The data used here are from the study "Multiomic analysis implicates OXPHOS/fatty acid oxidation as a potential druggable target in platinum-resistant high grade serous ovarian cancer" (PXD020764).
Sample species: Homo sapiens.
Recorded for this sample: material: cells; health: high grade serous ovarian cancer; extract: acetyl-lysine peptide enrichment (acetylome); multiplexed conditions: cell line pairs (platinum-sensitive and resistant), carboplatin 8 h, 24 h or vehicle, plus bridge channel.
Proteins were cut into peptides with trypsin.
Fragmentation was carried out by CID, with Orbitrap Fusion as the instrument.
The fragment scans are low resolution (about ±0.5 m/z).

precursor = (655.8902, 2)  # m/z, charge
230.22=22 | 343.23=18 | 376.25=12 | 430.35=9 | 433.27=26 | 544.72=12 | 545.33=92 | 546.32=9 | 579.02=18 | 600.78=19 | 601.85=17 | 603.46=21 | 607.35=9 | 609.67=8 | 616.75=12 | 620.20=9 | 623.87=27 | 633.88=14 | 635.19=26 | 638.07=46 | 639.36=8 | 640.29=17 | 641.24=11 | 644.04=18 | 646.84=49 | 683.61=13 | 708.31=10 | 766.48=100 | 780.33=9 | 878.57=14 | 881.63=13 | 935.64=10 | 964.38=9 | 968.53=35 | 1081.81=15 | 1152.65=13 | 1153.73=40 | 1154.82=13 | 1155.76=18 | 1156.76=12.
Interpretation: (tmt)-LSDYK(ac)GK(tmt), 99%
PTMs: a TMT 6/10/11-plex tag on the N-terminus, acetylation on K5 and a TMT 6/10/11-plex tag on K7
Monoisotopic mass: 1309.7647 Da
Share of listed intensity explained: 49%
Backbone bonds with an ion: 6 of 6
Order taken from the database: none
Assigned peaks: [(343.23, "b1"), (376.25, "y1"), (430.35, "b2"), (433.27, "y2"), (545.33, "b3"), (546.32, "b3 13C"), (603.46, "y3"), (646.84, "p-H2O^2"), (708.31, "b4"), (766.48, "y4"), (878.57, "b5"), (881.63, "y5"), (935.64, "b6"), (968.53, "y6")]